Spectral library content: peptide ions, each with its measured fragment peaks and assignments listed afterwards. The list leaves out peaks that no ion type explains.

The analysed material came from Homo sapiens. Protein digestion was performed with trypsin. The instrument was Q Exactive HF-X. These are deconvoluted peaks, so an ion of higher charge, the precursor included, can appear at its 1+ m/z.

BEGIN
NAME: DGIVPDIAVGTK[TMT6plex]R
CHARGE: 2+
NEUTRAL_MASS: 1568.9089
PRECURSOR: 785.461
peak_mz, RelativeIntensity, Ion
158.093, 0.04, y1-17
173.056, 0.08, b2
175.119, 0.24, y1
230.171, 0.73, whole tag
258.146, 0.44, a3
286.141, 1.00, b3
326.172, 0.13, PDI internal
385.209, 0.04, b4
397.209, 0.10, PDIA internal
487.323, 0.25, y7(2+)
673.420, 0.12, y4-17
690.448, 0.14, y4
772.491, 0.05, y5-17
789.516, 0.11, y5
860.554, 0.07, y6
973.638, 0.12, y7
END
Match confidence: secure, 99%